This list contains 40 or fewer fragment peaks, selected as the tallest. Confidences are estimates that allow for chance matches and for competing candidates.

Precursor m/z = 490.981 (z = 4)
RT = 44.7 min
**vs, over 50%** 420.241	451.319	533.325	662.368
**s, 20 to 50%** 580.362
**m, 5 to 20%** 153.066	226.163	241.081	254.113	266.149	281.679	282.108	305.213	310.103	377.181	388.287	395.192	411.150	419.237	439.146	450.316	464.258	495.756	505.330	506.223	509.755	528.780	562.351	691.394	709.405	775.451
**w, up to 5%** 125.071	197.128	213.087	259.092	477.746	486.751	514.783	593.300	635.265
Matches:
1. [TMTpro]-DIEIS[Phospho]T[Phospho]EEEK[TMTpro], 99%
Modified residues: a TMTpro tag on the N-terminus, phosphorylation on S5, phosphorylation on T6 and a TMTpro tag on K10 | Calculated monoisotopic mass: 1959.8976 Da | Intensity explained: 70% | Cleavages seen: 7 of 9 | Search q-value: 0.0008 | Order not fixed by the main ion series: S5-E7
Matched peaks:
y1^2+: 226.163
EE-H2O internal: 241.081
EE internal: 259.092
y2-H2O^2+: 281.679
tag ion: 305.213
b1: 420.241
y1: 451.319
a2: 505.330
b2: 533.325
y2-H2O: 562.351
y2: 580.362
b3: 662.368
y3-H2O: 691.394
y3: 709.405
b4: 775.451

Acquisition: The biological material was derived from Homo sapiens. Digestion was done with trypsin. Spectra from Orbitrap Ascend, fragmentation method HCD.